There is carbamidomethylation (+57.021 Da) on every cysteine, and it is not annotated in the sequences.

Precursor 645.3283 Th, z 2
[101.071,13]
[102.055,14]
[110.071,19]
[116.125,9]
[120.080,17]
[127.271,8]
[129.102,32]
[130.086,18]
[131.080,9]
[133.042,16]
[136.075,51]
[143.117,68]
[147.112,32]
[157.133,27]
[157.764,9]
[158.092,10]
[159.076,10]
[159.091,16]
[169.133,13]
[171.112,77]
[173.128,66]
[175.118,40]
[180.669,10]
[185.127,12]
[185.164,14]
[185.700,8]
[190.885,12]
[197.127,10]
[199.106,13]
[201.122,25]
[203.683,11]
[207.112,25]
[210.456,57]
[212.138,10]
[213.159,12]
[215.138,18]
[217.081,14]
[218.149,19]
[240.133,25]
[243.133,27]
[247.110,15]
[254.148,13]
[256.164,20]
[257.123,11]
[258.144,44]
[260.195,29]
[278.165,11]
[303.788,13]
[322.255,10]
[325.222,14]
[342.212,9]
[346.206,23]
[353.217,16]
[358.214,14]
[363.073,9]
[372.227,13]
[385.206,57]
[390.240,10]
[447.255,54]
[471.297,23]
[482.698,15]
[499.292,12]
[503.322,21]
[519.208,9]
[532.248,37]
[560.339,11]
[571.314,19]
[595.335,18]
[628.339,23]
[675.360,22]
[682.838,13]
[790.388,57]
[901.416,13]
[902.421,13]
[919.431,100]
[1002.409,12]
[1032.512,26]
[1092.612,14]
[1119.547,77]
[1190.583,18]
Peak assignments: Imm-Q (101.071); Imm-E (102.055); y1-18 (129.102); y1-17 (130.086); internal AS-28 (131.080); a2 (143.117); y1 (147.112); internal AS (159.076); b2 (171.112); internal IT-18 (197.127); y2-17 (201.122); internal IT (215.138); y2 (218.149); b3-18 (240.133); internal LE (243.133); b3 (258.144); y3 (346.206); b4-18 (353.217); y4 (447.255); y5 (560.339); y6 (675.360); y7 (790.388); y8-18 (901.416); y8-18 isotope (902.421); y8 (919.431); y9 (1032.512); y10 (1119.547); y11 (1190.583)
Best hit: VASLEDDITQAK
ID confidence: near certain
Alternative assignments: none
Elemental formula: C54H92N14O22 | Matched intensity: 48% | Bonds covered: 11 of 11 | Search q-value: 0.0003 | Stretches of unproven order: none

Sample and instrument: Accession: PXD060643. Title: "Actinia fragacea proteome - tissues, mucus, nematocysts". Taxonomy: Actinia fragacea. SDT lysis with sonication (tissues homogenised), FASP with trypsin digestion, C18 desalting; nano-LC-MS/MS on PepMap C18 column, Q Exactive HF, positive mode, data-dependent top-15 acquisition. Proteolysis: trypsin. Spectra were recorded on Q Exactive HF using HCD fragmentation.